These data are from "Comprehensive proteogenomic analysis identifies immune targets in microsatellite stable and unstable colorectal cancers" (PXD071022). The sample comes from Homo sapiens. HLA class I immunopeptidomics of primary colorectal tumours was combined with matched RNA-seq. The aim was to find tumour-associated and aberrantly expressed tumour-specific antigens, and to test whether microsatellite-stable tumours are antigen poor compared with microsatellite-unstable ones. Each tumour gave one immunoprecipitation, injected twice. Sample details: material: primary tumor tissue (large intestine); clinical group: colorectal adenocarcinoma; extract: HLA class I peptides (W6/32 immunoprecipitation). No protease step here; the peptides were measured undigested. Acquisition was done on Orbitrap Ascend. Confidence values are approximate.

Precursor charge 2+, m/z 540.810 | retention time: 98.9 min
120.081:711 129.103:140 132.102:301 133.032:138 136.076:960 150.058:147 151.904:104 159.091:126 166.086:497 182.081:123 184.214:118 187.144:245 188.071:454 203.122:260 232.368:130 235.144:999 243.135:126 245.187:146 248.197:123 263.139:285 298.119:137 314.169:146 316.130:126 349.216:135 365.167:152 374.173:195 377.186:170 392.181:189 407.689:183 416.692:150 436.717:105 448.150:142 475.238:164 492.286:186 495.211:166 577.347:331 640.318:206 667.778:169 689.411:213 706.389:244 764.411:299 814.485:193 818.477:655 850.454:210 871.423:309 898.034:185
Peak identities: 150.058 y1 | 492.286 y4 | 263.139 b2 | 377.186 b3 | 818.477 b7 | 235.144 a2 | 136.076 Y immonium
Assignment: VYNVLKTLM
Match confidence: confident, 98%
Explained intensity: 30%
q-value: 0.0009
Observed mass: 1079.605 Da
Residues the ladder does not order: V1-Y2, V4-L5, K6-T7